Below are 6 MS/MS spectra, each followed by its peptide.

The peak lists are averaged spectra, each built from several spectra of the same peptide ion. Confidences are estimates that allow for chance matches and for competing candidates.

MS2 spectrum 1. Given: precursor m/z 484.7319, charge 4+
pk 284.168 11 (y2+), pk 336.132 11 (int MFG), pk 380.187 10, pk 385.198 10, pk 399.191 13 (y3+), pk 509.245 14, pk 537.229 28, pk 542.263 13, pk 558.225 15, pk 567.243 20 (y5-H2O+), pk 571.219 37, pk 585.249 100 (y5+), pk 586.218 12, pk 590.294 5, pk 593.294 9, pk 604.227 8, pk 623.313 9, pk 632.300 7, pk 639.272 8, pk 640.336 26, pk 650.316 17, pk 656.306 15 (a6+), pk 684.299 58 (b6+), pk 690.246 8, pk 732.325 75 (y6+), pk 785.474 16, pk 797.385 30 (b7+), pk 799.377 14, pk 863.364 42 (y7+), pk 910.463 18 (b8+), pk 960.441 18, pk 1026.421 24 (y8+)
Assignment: LFGDHNLIYMFGEDHK
Assignment confidence: almost certain
Modified residues: none
Elemental formula: C89H126N22O25S
Calculated monoisotopic mass: 1934.8985 Da

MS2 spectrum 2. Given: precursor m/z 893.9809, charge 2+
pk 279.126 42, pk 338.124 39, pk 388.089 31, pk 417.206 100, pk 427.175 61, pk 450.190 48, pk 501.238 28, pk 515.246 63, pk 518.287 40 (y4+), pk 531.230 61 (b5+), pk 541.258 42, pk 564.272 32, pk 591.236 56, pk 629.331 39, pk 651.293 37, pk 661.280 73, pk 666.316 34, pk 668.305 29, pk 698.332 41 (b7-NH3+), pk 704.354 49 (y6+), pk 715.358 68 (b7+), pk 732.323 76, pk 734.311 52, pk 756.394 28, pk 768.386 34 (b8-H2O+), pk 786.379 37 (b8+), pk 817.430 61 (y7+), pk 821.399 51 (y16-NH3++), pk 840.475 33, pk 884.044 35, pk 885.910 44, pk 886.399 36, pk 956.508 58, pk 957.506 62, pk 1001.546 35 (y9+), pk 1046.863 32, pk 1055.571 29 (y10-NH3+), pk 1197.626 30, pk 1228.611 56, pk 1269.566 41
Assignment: KADSEALAALLADETLR
Assignment confidence: highly likely
Modified residues: none
Elemental formula: C76H131N21O28
Calculated monoisotopic mass: 1785.9472 Da

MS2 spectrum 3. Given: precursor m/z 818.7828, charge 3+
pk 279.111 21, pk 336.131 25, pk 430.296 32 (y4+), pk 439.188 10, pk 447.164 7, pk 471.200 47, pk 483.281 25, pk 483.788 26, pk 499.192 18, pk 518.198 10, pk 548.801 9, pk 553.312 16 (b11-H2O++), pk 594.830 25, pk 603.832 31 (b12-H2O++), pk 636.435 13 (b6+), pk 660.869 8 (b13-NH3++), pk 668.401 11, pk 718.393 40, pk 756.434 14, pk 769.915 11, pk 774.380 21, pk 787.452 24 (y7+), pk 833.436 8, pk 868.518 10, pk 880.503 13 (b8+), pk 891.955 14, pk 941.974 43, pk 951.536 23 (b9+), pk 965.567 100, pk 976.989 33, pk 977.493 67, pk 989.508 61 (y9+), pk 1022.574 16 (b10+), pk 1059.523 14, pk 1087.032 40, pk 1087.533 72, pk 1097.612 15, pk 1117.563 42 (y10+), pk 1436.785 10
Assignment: KLAPILDEAATTLQSDEEVVIAK
Assignment confidence: highly likely
Modified residues: none
Elemental formula: C108H184N26O38
Calculated monoisotopic mass: 2453.3265 Da

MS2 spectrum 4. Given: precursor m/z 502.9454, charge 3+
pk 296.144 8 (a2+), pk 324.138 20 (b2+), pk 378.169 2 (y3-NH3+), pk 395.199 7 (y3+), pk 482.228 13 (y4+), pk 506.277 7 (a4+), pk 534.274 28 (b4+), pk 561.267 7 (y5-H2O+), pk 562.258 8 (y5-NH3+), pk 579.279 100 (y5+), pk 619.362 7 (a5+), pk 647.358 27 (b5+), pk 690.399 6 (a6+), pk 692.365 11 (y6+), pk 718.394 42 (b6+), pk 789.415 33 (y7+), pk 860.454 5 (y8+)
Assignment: HWPLIAPLPSYGR
Assignment confidence: almost certain
Modified residues: none
Elemental formula: C73H107N19O16
Calculated monoisotopic mass: 1505.8143 Da

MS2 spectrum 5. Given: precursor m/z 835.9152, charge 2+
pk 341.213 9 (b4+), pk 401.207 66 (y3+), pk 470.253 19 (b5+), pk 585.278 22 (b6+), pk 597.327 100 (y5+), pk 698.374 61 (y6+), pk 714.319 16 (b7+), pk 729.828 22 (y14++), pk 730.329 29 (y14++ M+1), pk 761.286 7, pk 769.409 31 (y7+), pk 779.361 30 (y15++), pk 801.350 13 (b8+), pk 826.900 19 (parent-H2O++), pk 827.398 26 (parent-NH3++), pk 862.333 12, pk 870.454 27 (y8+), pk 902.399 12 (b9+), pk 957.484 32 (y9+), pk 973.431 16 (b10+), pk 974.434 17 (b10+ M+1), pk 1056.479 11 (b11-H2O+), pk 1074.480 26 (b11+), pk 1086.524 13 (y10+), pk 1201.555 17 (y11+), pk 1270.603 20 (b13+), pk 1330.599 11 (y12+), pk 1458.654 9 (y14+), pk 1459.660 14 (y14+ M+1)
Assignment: IVGAEDESTATPVPER
Assignment confidence: almost certain
Modified residues: none
Elemental formula: C70H115N19O28
Calculated monoisotopic mass: 1669.8159 Da

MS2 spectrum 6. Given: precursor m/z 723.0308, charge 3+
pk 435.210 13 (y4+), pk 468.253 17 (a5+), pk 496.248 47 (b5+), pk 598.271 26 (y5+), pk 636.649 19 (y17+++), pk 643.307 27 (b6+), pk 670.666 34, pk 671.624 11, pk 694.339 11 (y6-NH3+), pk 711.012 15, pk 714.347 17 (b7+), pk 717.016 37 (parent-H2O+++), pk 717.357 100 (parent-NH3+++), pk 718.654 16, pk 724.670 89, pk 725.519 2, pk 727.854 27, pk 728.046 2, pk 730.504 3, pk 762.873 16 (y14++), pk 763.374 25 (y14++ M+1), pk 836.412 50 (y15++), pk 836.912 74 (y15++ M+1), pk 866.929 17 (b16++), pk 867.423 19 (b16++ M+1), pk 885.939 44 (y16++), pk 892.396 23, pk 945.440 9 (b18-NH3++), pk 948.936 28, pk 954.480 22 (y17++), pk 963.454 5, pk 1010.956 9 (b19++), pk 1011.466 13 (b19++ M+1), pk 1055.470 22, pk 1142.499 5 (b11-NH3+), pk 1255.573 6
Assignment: GTTHVFASSDRPTVIYSSNK
Assignment confidence: highly likely
Modified residues: none
Elemental formula: C94H147N27O32
Calculated monoisotopic mass: 2166.0705 Da

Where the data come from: The origin of the sample is Zea mays. These are CID spectra.